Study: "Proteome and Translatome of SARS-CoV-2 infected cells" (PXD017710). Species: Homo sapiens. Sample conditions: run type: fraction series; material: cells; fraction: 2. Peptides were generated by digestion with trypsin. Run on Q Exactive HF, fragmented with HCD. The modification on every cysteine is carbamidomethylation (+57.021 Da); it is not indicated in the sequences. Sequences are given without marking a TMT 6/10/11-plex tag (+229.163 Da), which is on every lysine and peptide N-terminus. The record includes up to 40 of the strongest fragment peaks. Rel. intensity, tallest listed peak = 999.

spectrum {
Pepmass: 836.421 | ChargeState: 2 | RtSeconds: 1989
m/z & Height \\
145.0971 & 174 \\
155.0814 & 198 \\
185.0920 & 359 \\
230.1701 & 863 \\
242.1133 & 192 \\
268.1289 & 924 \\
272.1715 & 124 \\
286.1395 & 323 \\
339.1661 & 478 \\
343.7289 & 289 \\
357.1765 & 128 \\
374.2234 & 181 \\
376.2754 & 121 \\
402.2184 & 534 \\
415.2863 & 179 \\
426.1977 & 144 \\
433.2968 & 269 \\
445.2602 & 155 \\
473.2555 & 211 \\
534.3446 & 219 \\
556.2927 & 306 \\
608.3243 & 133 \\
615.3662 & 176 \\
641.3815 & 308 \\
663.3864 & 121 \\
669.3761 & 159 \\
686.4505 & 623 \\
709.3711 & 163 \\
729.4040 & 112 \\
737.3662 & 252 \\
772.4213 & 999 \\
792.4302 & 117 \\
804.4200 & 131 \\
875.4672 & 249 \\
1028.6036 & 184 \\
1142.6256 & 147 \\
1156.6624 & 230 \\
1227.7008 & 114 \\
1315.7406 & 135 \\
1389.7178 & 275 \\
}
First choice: GDAM[Oxidation]IM[Oxidation]EETGK
Confidence: near certain
Modifications: oxidation on M4 and oxidation on M6 | Chemical formula: C63[13C]8H120N14[15N]2O25S2 | Theoretical neutral mass: 1670.8261 Da | Explained intensity: 35% | Cleavages seen: 7 of 10 | Protein: Proliferation-associated protein 2G4 (PA2G4, Q9UQ80) | Residues: 52-62 | Protein's organism: Homo sapiens | Stretches of unproven order: G1-D2, M4-M6
Assigned peaks: {"230.17": "intact tag", "374.22": "a(2)", "376.28": "y(1)", "402.22": "b(2)", "415.29": "y(2)-H2O", "433.30": "y(2)", "445.26": "a(3)", "473.26": "b(3)", "534.34": "y(3)", "556.29": "b(4)-CH4SO", "663.39": "y(4)", "669.38": "b(5)-CH4SO", "792.43": "y(5)", "804.42": "prec-CH4SO^2", "875.47": "y(6)-CH4SO"}